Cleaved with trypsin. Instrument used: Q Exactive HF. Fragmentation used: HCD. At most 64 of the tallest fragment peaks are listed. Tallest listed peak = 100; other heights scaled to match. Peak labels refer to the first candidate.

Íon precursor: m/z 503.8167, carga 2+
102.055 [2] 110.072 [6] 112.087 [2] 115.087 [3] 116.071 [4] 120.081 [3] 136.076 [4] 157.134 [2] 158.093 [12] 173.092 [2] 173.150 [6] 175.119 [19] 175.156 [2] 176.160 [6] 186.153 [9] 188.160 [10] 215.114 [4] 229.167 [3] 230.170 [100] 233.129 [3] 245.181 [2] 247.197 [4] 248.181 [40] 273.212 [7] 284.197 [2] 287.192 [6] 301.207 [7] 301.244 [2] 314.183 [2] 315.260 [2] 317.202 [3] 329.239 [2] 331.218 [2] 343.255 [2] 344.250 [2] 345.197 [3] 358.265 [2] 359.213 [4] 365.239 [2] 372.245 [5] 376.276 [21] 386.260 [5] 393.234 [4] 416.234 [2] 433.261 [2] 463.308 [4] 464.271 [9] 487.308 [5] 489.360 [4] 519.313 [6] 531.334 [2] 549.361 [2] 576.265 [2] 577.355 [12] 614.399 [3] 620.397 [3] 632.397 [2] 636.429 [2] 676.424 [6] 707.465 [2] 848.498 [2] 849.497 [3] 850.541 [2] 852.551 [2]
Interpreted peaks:
mz,ion
175.119,y1 +R
614.399,y6
393.234,b1 +[TMT6plex]-Y
464.271,b2 +A
577.355,b3 +L
676.424,b4 +V
158.093,y1-NH3
215.114,y2-NH3
314.183,y3-NH3
365.239,a1
549.361,a3
112.087,immonium R-NH3
136.076,immonium Y
230.170,tag ion
Proposed peptide: [TMT6plex]-YALVVGR
Confidence in the match: 0.95
Other candidates: none
Error: +1.4 ppm; Share of listed intensity explained: 44%; Bond coverage: 5 of 6; Measured neutral mass: 1005.619 Da; Residues whose order the peaks leave open: V5-G6